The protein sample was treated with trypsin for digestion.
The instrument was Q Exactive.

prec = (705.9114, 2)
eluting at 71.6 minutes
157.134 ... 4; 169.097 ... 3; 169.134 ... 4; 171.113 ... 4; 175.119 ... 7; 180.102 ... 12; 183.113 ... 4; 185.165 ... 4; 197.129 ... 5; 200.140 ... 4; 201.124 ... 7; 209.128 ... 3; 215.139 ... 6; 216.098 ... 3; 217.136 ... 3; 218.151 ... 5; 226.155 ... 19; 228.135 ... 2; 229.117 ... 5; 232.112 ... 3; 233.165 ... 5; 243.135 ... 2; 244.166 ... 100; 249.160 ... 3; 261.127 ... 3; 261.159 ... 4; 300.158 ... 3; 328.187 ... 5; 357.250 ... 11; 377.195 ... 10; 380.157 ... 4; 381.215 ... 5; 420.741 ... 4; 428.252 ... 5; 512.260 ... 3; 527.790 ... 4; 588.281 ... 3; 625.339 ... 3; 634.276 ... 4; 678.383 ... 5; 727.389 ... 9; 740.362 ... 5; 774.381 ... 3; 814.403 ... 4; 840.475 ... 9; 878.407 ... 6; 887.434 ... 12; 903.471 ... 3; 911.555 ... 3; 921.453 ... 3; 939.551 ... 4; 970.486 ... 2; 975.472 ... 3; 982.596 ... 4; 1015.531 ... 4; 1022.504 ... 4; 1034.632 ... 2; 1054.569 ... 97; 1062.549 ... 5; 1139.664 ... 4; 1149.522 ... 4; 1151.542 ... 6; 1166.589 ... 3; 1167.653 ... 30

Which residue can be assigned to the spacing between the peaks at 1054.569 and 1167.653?
The residue matching the gap of 113.084 is leucine or isoleucine (L/I), residue mass 113.084.

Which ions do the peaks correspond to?
244.17 → y2
357.25 → y3
1034.63 → y10
377.20 → b3
727.39 → b7
840.48 → b8
420.74 → b8^2
939.55 → b9
1054.57 → b10
527.79 → b10^2
1167.65 → b11
226.16 → y2-H2O
1139.66 → a11
169.13 → int PV-CO
197.13 → int PV
201.12 → int DI-CO
229.12 → int DI
328.19 → int LVD

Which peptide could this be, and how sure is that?
YGRPGPVLVDIPK (confidence 98%)